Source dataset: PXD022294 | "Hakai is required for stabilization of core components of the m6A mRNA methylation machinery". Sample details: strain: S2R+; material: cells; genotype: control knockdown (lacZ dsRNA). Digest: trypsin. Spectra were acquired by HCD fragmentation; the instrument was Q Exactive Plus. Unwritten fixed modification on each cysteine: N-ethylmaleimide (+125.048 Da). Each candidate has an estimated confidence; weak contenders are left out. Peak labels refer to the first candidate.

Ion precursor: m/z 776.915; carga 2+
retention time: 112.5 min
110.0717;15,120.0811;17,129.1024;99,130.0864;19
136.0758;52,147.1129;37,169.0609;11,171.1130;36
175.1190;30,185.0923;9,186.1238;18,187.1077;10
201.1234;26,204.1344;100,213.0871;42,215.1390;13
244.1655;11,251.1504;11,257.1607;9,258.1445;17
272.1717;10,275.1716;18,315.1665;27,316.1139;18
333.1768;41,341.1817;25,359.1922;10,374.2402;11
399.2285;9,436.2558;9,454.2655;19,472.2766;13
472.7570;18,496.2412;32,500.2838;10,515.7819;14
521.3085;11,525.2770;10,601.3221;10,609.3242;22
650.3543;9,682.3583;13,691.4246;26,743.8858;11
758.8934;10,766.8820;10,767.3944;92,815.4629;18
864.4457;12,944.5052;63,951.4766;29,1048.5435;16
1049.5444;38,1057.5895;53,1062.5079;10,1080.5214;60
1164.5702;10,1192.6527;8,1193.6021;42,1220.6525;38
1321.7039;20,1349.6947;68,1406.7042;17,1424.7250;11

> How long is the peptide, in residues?
Its length is 13 residues.

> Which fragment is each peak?
y1+ +K 147.1129; y2+ +G 204.1344; y3+ +E 333.1768; y4+ +Y 496.2412; y5+ +L 609.3242; b4+ 500.2838; b7+ +TTI 815.4629; b8+ +E 944.5052; b8++ 472.7570; b9+ +L 1057.5895; b10+ +Y 1220.6525; b11+ +E 1349.6947; b12+ +G 1406.7042; y1-H2O+ 129.1024; y1-NH3+ 130.0864; y2-H2O+ 186.1238; y2-NH3+ 187.1077; y3-H2O+ 315.1665; b7-H2O++ 399.2285; a10+ 1192.6527; a11+ 1321.7039; IT internal 215.1390; immonium Y 136.0758

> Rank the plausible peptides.
RTEITTIELYEGK
Assignment confidence: 99%
Next best: n/a

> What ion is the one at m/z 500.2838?
m/z 500.2838 is assigned as b4+, that is, the first 4 residues (RTEI), charge 1+.

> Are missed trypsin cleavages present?
1 missed, following R1.